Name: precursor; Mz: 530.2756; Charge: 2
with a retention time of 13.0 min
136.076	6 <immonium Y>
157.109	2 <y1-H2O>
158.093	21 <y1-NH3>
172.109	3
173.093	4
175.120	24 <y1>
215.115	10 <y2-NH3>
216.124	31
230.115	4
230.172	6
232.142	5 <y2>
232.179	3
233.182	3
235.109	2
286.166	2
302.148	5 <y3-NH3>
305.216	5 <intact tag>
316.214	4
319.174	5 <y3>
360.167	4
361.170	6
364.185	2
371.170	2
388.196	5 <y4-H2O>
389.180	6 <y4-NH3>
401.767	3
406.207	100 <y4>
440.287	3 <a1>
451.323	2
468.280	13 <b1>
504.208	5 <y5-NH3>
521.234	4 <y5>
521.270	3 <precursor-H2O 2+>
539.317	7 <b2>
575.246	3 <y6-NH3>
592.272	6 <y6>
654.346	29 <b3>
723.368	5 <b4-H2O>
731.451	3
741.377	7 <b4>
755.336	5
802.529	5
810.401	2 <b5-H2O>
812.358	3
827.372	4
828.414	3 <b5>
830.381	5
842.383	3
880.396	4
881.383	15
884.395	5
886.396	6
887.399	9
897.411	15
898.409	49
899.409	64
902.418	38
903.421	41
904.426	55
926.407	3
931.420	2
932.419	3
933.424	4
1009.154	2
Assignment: [TMTpro]-YADSSGR
Confidence in the match: 99%
Could also be: none in contention
Modified residues: a TMTpro tag on the N-terminus
Molecular formula: C38[13C]7H71N11[15N]2O16
Calculated monoisotopic mass: 1058.5317 Da
Share of listed intensity explained: 40%
Bonds covered: 6 of 6
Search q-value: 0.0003
Protein match: Myotubularin-related protein 5 (Sbf1, Q6ZPE2)
Protein positions: 1255-1261
Neutral mass: 1058.537 Da
Residues the ladder does not order: none

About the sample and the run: Species of origin: Mus musculus. Conditions of this sample: run type: fraction series; material: hippocampus; fraction: 27. Digestion: trypsin. Peptides were fragmented with HCD and the spectra were recorded on Orbitrap Exploris 480.